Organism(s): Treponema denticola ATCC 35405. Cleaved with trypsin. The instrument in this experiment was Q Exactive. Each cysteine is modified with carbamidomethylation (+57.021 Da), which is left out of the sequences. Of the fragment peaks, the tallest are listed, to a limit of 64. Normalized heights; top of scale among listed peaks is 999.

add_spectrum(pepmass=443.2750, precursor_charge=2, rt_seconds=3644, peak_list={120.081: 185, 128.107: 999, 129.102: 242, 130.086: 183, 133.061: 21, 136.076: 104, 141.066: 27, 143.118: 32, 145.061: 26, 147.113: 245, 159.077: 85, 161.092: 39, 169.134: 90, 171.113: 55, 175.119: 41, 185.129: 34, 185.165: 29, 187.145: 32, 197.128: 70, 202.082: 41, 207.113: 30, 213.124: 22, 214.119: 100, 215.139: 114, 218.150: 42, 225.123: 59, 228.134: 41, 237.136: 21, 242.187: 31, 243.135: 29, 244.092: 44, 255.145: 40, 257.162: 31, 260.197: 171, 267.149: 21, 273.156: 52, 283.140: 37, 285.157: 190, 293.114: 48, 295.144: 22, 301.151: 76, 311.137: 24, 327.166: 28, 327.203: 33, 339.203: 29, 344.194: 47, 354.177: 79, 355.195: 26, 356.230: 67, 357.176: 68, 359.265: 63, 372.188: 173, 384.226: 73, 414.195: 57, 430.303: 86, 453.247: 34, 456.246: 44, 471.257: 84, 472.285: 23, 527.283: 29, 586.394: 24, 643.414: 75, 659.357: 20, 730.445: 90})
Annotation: 147.113 (y1), 260.197 (y2), 359.265 (y3), 430.303 (y4), 586.394 (y6), 643.414 (y7), 730.445 (y8), 243.135 (b2), 357.176 (b4), 456.246 (b5), 527.283 (b6), 129.102 (y1-H2O), 130.086 (y1-NH3), 242.187 (y2-H2O), 225.123 (b2-H2O), 128.107 (a1), 215.139 (a2), 143.118 (int. VA-CO), 145.061 (int. SG), 171.113 (int. VA), 202.082 (int. SGG), 214.119 (int. GGV), 228.134 (int. GVA), 285.157 (int. GGVA), 301.151 (int. SGGV), 327.203 (int. GVAV)
Potential peptides:
#1 (ac)-LSGGVAVIK | strong, 90%
Modified residues: acetylation on the N-terminus; Formula: C40H72N10O12; Calculated monoisotopic mass: 884.5331 Da; Precursor error: +2.6 ppm; Matched intensity: 62%; Cleavages seen: 8 of 8; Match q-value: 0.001; Protein's organism: Treponema denticola; Measured neutral mass: 884.535 Da; Order taken from the database: none